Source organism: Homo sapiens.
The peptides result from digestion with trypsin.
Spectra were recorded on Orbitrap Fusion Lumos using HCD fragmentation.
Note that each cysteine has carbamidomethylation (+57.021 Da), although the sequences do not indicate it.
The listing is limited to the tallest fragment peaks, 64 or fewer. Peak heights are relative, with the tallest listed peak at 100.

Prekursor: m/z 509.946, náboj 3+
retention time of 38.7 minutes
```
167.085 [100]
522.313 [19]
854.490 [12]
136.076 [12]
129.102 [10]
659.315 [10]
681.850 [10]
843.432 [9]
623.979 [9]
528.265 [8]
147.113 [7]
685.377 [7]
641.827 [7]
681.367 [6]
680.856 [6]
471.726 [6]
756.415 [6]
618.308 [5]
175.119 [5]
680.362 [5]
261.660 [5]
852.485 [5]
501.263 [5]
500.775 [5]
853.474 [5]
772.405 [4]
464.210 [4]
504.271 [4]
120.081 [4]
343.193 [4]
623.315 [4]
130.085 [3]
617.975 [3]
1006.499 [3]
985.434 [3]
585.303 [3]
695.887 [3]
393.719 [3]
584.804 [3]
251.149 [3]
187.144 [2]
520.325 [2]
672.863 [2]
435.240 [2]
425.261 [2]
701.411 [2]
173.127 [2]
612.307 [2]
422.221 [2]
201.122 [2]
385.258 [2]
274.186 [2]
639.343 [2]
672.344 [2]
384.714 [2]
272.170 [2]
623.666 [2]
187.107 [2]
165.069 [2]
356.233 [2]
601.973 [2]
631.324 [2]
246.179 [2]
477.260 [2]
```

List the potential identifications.
HLREYQDLLNVK [90%]

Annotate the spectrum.
147.113 (y1), 246.179 (y2), 701.411 (y6), 639.343 (y10++), 695.887 (y11++), 251.149 (b2), 471.726 (b7++), 528.265 (b8++), 584.804 (b9++), 641.827 (b10++), 129.102 (y1-H2O), 130.085 (y1-NH3), 343.193 (y3-NH3), 504.271 (prec-NH3+++), 136.076 (immonium Y), 585.303 (b9++ 13C)

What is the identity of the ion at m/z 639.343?
The ion y10++ gives the peak at m/z 639.343; it corresponds to the last 10 residues (REYQDLLNVK), charge 2+.

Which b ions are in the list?
b2, b7, b8, b9 and b10.